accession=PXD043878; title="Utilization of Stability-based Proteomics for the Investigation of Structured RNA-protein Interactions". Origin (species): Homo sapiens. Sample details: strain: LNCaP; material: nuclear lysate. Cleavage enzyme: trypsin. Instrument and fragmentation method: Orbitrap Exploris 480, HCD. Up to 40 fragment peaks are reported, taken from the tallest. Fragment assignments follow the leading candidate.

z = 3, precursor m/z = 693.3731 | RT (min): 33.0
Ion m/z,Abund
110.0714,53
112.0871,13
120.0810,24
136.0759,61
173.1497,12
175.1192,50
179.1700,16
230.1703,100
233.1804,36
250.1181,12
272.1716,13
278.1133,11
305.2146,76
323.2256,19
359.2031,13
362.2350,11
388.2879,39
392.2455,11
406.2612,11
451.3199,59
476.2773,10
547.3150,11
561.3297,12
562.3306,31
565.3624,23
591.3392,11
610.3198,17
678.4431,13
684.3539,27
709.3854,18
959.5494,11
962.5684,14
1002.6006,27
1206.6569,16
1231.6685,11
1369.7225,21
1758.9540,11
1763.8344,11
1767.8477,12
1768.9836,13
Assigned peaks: 175.1192 [y_1 +R], 359.2031 [y_3 +PS], 1002.6006 [y_6 +PNK[+304.2071]], 1206.6569 [y_8 +CT], 1369.7225 [y_9 +Y], 392.2455 [b_1 +[+304.2071]-S], 610.3198 [b_3 +MS], 709.3854 [b_4 +V], 112.0871 [immonium R-NH3], 136.0759 [immonium Y], 305.2146 [tag ion]
Likeliest peptide: [+304.2071]-SMSVYCTPNK[+304.2071]PSR
Probability: 99%
Alternatives: none found
Modified residues: a TMTpro tag on the N-terminus and a TMTpro tag on K10
Elemental formula: C77[13C]14H150N20[15N]4O26S2
Calculated monoisotopic mass: 2077.0946 Da
Mass error: +1.4 ppm
Explained intensity: 34%
Bond coverage: 7 of 12
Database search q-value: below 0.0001
Order not shown by the fragments: M2-S3, C6-T7, P8-K10, P11-S12